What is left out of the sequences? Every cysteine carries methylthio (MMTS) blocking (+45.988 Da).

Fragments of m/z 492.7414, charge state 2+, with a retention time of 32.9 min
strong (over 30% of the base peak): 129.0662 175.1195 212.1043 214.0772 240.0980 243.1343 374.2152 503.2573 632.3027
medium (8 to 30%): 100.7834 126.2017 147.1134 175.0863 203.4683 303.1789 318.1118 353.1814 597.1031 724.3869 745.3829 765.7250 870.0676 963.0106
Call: [Gln->pyro-Glu]-QQLEEAQR
Confidence: very high, 99%
Modifications: cyclisation to pyroglutamate on the N-terminus; Molecular formula: C40H65N13O16; Calculated mass: 983.4672 Da; Precursor error: +1.0 ppm; Intensity explained: 63%; Bonds covered: 6 of 7; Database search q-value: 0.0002; Organism: Mus musculus
Fragment matches: y1 (175.12), a2 (212.10), b2 (240.10), internal LE (243.13), y2 (303.18), b3 (353.18), y3 (374.22), y4 (503.26), y5 (632.30), y6 (745.38)

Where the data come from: Organism(s): Mus musculus. Experimental condition: strain: C57BL/6; material: pancreas; health: normal; extract: extracellular matrix proteins. Protease: trypsin. Which instrument? Q Exactive HF-X.